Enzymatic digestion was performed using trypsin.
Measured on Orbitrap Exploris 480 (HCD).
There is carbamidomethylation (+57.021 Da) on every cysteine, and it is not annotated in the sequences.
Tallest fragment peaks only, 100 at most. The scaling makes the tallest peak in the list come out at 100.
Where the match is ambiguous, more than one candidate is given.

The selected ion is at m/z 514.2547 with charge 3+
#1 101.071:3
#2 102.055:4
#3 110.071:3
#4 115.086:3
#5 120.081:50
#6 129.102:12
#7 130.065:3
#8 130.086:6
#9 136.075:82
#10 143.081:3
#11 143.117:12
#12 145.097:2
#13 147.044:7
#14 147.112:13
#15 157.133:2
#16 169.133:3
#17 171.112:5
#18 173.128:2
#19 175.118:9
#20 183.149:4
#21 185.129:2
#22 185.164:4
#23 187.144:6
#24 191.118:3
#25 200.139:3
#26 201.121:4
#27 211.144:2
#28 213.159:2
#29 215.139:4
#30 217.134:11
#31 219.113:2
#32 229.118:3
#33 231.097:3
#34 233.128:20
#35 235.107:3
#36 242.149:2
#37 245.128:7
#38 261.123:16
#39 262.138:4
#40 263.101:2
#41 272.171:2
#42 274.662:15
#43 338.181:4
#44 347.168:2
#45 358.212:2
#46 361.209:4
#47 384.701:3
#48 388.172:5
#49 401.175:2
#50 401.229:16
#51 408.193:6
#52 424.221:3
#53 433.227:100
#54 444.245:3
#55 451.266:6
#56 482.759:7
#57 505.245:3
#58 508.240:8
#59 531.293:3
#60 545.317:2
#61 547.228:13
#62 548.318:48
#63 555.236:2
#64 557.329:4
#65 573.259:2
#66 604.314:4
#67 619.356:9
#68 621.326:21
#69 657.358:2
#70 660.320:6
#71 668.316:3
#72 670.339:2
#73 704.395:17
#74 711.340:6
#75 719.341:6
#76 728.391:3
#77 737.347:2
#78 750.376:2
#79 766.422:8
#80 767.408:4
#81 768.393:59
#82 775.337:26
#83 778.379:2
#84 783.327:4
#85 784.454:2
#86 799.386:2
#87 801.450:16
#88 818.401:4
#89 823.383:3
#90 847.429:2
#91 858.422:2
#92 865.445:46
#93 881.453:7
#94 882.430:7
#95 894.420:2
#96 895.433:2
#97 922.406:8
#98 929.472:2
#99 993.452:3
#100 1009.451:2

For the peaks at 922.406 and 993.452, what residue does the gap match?
Gap: 71.046 | Match: alanine (A) | Residue mass: 71.037

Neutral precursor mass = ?
1539.742 Da = 3 × (m/z − 1.00728).

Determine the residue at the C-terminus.
Residue: arginine (R).

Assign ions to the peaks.
y1: 175.12
y2: 338.18
y3: 451.27
y4: 548.32
y4++: 274.66
y5: 619.36
y6: 766.42
y7: 881.45
b4: 547.23
b6: 775.34
b6++: 388.17
b7: 922.41
b8: 993.45
y4-NH3: 531.29
b6-CH4SO: 711.34
imm(E): 102.06
imm(F): 120.08
imm(Y): 136.08

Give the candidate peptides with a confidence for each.
M[+15.9949]RNELDFAPLYR, probability 99%
Probably mixed in: YPFLM[+15.9949]VDK, charge 2, m/z 514.76; its peaks: y1 147.11, b2 261.12, y2 262.14, y3 361.21, b3 408.19, y4 508.24, y5 621.33, y6 768.39, y7 865.45